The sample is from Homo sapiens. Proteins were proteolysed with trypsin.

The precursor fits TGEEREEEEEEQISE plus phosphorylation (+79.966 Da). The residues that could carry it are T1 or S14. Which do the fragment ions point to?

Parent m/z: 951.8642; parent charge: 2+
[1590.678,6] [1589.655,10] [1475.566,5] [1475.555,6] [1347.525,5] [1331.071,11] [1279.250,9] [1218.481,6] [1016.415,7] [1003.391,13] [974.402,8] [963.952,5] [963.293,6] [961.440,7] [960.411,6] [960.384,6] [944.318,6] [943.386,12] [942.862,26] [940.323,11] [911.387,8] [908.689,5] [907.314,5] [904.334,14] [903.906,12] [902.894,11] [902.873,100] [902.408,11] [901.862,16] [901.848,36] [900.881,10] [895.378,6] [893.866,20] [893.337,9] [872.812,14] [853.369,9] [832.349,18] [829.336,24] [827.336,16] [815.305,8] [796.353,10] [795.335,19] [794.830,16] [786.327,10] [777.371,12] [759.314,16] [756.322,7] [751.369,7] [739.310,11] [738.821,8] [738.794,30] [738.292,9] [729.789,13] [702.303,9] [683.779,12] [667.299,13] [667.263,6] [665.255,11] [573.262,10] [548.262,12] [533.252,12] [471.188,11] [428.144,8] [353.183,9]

The peptide is TGEEREEEEEEQIS[+79.9663]E; the site is S14. The fragment evidence, b5 at 573.262, b13++ at 794.830 and y13++ at 872.812, agrees with S14 but not with T1.

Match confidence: 99%
Peak annotations:
| m/z | ion |
|---|---|
| 902.873 | precursor-H3PO4++ |
| 942.862 | precursor-H2O++ |
| 829.336 | b14-H3PO4++ |
| 795.335 | b13++ isotope |
| 759.314 | y12-H3PO4++ |
| 794.830 | b13++ |
| 872.812 | y13++ |
| 729.789 | b12-NH3++ |
| 665.255 | b11-H2O++ |
| 573.262 | b5 |
| 786.327 | b13-NH3++ |
| 702.303 | b6 |
| 738.292 | b12++ |
| 974.402 | y8-H3PO4 |
| 428.144 | y3 |
| 1218.481 | b10 |
| 960.384 | b8 |
| 1475.566 | b12 |
| 1347.525 | b11 |